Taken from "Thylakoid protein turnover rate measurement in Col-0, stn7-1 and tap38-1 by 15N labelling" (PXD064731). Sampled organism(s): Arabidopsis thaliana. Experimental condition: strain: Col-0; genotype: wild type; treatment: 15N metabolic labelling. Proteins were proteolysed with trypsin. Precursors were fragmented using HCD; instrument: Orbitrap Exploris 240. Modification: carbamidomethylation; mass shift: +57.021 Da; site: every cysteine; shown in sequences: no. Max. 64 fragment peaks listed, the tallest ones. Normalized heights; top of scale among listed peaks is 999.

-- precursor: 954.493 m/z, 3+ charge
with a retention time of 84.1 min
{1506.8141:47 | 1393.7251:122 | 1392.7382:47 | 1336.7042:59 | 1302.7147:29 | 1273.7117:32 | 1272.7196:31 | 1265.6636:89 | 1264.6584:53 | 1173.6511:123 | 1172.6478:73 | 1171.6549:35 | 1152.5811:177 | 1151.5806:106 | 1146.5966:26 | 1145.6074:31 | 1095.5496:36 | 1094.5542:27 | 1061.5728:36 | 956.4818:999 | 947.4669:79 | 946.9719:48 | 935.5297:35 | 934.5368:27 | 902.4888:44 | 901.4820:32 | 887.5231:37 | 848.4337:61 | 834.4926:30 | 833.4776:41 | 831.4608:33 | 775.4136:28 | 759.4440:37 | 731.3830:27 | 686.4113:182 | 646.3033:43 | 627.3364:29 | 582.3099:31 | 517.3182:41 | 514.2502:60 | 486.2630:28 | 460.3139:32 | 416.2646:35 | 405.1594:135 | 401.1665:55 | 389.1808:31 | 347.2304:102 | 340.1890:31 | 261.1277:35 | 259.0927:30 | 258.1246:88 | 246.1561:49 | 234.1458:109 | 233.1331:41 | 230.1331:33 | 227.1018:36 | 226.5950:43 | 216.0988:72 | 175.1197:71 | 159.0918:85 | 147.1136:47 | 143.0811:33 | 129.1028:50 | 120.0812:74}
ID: AAEEIIFGDSEVTTGAVGDLQQITGLAR
Conf.: 90%
Other contenders: none found
PTMs: none
Elemental formula: C123H201N33O45
Backbone bonds with an ion: 9 of 27
Order not shown by the fragments: F7-V17, G18-I23, G25-L26
What each peak is:
120.0812  Imm-F
175.1197  y1
514.2502  b5
401.1665  b4
246.1561  y2
517.3182  y5
1171.6549  y11
416.2646  y4
143.0811  b2
627.3364  b6